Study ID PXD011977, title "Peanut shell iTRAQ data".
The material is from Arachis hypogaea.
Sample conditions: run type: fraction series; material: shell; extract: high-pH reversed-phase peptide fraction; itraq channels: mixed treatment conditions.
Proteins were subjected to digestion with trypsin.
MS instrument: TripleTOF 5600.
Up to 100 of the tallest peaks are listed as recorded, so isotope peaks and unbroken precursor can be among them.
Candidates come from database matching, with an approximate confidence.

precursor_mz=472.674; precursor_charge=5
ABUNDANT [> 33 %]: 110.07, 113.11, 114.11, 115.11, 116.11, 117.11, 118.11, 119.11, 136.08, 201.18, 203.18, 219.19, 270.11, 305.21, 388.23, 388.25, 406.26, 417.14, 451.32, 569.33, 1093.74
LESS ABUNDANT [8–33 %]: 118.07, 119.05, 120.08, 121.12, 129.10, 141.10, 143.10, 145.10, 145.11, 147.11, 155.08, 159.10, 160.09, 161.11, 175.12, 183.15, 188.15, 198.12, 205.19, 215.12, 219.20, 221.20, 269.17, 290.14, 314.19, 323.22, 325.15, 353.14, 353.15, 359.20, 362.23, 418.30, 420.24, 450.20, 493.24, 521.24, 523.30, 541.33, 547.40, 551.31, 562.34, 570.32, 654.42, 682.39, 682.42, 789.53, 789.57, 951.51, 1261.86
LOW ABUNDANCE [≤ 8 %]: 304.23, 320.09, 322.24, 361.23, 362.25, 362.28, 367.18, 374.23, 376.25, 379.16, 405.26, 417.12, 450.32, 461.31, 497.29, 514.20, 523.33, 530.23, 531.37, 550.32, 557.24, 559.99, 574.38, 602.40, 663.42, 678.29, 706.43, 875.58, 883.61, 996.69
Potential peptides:
  (+304.21)-TYLPGDM(+15.99)PAPLK(+304.21)K(+304.21) (prob. 0.99)
Calculated mass: 2358.3749 Da; Backbone bonds with an ion: 9 of 12; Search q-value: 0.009
Peak annotations: 451.32 -> y1; 883.61 -> y2; 996.69 -> y3; 1093.74 -> y4; 1261.86 -> y6; 559.99 -> y10^3+; 406.26 -> b1; 569.33 -> b2; 682.42 -> b3; 951.51 -> b6; 574.38 -> y5-17^2+; 551.31 -> b2-18; 541.33 -> a2; 654.42 -> a3; 270.11 -> PGD internal; 417.14 -> PGDM(+15.99) internal; 514.20 -> PGDM(+15.99)P internal; 136.08 -> imm. Y; 305.21 -> cleaved tag; 113.11 -> tag reporter; 114.11 -> tag reporter; 115.11 -> tag reporter; 116.11 -> tag reporter; 117.11 -> tag reporter; 118.11 -> tag reporter; 119.11 -> tag reporter; 121.12 -> tag reporter